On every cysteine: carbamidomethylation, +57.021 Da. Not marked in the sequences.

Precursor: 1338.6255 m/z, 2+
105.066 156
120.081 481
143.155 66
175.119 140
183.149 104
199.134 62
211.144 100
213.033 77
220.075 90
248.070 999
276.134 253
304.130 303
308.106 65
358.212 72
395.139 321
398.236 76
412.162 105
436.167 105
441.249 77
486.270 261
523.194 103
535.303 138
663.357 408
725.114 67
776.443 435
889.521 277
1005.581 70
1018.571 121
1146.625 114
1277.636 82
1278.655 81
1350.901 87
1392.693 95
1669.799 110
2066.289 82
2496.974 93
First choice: SCFQPLFQFEDMQEIIQNFVR (90%)
Chemical formula: C121H178N30O35S2 | Calculated mass: 2675.2512 Da | Error: -5.5 ppm | Backbone bonds with an ion: 11 of 20 | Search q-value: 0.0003 | Protein match: Protein NDRG2 (NDRG2, Q9UN36) | Taxon: Homo sapiens | Neutral mass: 2675.236 Da
Fragment matches: 175.119 [y1] | 535.303 [y4] | 663.357 [y5] | 776.443 [y6] | 889.521 [y7] | 1018.571 [y8] | 1146.625 [y9] | 1392.693 [y11] | 248.070 [b2] | 395.139 [b3] | 523.194 [b4] | 220.075 [a2] | 183.149 [int(PL-CO)] | 211.144 [int(PL)] | 276.134 [int(FQ)] | 308.106 [int(CF)] | 358.212 [int(PLF)] | 436.167 [int(CFQ)] | 486.270 [int(FQPL)] | 120.081 [F immonium]

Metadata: Sample from Homo sapiens. The sample: material: brain tumor tissue; clinical group: meningioma. The peptides come from proteins digested with trypsin. The instrument in this experiment was Q Exactive; ions were fragmented by HCD.